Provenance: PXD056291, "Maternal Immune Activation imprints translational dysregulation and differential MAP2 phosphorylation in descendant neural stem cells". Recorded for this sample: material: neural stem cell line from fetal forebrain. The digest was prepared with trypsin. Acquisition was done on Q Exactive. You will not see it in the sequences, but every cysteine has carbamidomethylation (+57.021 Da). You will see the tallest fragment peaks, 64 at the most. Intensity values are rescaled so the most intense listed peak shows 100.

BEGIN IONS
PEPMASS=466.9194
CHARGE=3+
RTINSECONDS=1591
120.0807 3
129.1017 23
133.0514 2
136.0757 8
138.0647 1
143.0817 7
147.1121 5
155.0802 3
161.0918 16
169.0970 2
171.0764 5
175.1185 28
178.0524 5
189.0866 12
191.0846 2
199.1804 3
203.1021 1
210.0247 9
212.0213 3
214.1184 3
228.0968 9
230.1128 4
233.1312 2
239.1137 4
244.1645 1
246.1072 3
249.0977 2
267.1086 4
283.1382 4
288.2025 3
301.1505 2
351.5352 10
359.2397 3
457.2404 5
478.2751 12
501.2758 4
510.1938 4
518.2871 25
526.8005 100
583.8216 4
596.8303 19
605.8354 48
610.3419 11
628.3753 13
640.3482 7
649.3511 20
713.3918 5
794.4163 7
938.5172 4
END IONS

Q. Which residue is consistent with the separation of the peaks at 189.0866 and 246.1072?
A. The residue matching the gap of 57.0206 is glycine (G), residue mass 57.0215.

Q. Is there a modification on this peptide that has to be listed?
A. No reportable modification.

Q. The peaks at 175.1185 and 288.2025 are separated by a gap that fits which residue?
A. Difference 113.0840, in line with leucine or isoleucine (L/I) (residue mass 113.0841).

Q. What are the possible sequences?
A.
- TSGTPGNRPGSVIR [99%]

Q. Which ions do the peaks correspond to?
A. 155.08 internal PG, 161.09 a2, 171.08 b2-H2O, 175.12 y1, 189.09 b2, 228.10 b3-H2O, 246.11 b3, 288.20 y2, 478.28 y9²⁺, 518.29 y10-NH3²⁺, 526.80 y10²⁺, 596.83 y12-H2O²⁺, 605.84 y12²⁺, 628.38 y6, 640.35 y13-H2O²⁺, 649.35 y13²⁺, 938.52 y9-NH3

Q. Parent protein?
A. C-Jun-amino-terminal kinase-interacting protein 4 (Spag9, Q58A65), residues 1178 to 1191.

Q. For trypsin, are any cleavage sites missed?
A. Missed sites: 0.